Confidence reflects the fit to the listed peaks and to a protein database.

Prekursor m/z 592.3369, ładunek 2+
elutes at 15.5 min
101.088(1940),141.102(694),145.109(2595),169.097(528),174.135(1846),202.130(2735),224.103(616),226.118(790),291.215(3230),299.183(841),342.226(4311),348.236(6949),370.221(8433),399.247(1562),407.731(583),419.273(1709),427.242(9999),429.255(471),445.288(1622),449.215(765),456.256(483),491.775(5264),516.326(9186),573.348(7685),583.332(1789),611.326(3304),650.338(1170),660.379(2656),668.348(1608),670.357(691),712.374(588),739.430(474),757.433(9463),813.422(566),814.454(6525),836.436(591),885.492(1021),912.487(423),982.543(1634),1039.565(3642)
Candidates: {"(itraq4)-GPAGPSGPAGK(itraq4)": "high"}
Modifications: an iTRAQ 4-plex tag on the N-terminus and an iTRAQ 4-plex tag on K11; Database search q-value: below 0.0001; Taxon: Homo sapiens
Peak labels: 141.102 (internal-PA-28); 145.109 (cleaved tag); 169.097 (internal-PA); 174.135 (a1); 202.130 (b1); 226.118 (internal-PAG); 291.215 (y1); 299.183 (b2); 342.226 (a3); 348.236 (y2); 370.221 (b3); 399.247 (a4); 407.731 (y8(2+)); 419.273 (y3); 427.242 (b4); 491.775 (y10(2+)); 516.326 (y4); 573.348 (y5); 583.332 (precursor-18(2+)); 611.326 (b6); 650.338 (b7-18); 660.379 (y6); 668.348 (b7); 757.433 (y7); 814.454 (y8); 836.436 (b9); 885.492 (y9); 982.543 (y10)

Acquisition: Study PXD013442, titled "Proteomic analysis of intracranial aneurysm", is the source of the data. This one is from Homo sapiens. The sample: material: brain vessel tissue; groups in itraq mix: control and three intracranial aneurysm subgroups (pooled). Proteolytic enzyme: trypsin. Acquisition: HCD on LTQ Orbitrap.